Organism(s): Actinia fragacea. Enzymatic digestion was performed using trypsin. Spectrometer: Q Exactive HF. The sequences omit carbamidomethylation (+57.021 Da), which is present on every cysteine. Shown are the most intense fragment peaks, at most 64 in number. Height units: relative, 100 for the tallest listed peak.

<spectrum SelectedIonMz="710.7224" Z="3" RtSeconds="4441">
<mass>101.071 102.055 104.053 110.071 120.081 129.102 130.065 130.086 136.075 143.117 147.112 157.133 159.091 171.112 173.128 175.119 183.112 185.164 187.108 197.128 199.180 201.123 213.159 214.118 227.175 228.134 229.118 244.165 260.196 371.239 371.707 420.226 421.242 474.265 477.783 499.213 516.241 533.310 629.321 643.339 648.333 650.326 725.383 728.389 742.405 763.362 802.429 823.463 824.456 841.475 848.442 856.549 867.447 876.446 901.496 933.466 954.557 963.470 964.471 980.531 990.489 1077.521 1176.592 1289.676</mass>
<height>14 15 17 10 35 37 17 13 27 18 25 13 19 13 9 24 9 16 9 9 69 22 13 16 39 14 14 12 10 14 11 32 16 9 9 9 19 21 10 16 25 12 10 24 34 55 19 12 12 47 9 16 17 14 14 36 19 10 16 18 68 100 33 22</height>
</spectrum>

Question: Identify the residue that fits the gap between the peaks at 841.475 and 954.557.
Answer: The difference is 113.082, which corresponds to leucine or isoleucine (L/I), residue mass 113.084.

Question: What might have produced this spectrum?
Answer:
1. ILSSGANVVLVSGGIDDLCLK (confidence 99%)

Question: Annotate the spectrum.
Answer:
129.10,y1-18
130.09,y1-17
143.12,int(GI-28)
147.11,y1
171.11,int(GI)
173.13,int(LS-28)
183.11,int(LS-18)
185.16,int(VL-28)
187.11,int(VS)
199.18,a2
201.12,int(LS)
213.16,int(VL)
214.12,int(NV)
227.18,b2
228.13,int(GGI)
229.12,int(ID)
260.20,y2
420.23,y3
533.31,y4
643.34,b7
648.33,y5
725.38,b8-17
742.41,b8
763.36,y6
823.46,b9-18
824.46,b9-17
841.48,b9
876.45,y7
933.47,y8
954.56,b10
990.49,y9
1077.52,y10
1176.59,y11
1289.68,y12